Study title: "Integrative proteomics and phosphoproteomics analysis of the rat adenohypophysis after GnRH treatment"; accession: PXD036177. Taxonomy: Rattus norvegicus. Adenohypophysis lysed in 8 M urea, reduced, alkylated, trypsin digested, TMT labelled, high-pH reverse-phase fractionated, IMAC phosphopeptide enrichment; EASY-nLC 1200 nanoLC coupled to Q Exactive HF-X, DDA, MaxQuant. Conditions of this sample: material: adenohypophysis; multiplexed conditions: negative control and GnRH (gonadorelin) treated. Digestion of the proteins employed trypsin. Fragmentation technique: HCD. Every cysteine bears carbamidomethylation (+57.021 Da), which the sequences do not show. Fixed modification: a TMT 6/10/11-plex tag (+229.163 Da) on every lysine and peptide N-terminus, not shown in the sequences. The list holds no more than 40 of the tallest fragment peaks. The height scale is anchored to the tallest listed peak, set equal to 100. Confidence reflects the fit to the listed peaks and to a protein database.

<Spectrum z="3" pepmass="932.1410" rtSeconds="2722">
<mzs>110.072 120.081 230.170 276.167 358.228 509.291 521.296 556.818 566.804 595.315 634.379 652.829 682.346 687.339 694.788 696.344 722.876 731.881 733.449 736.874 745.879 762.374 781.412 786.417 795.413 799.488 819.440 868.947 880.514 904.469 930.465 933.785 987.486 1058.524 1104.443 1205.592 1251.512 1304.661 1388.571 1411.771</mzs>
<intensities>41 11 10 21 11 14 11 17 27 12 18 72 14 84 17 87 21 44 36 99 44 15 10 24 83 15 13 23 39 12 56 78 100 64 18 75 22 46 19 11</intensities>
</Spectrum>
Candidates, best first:
#1 QYLVFHDGDSVVFAGPAGNSVETR | 99%
Modifications: only the fixed ones; Chemical formula: C122[13C]4H189N32[15N]O39; Intensity explained: 77%; Backbone bonds with an ion: 17 of 23; From protein: Acylamino-acid-releasing enzyme (Apeh, P13676); Location: 66-89; Measured neutral mass: 2793.401 Da; Order taken from the database: P16-A17, G18-E22, T23-R24
Peak identities:
y2 276.167
y7 762.374
y9 930.465
y10 987.486
y11 1058.524
y12 1205.592
b1 358.228
b2 521.296
b3 634.379
b4 733.449
b5 880.514
b6^2 509.291
b7^2 566.804
b8^2 595.315
b9 1304.661
b9^2 652.829
b10^2 696.344
b11^2 745.879
b12^2 795.413
b13^2 868.947
b14^2 904.469
y6-H2O 687.339
b11-H2O^2 736.874
Imm-H 110.072
Imm-F 120.081
cleaved tag 230.170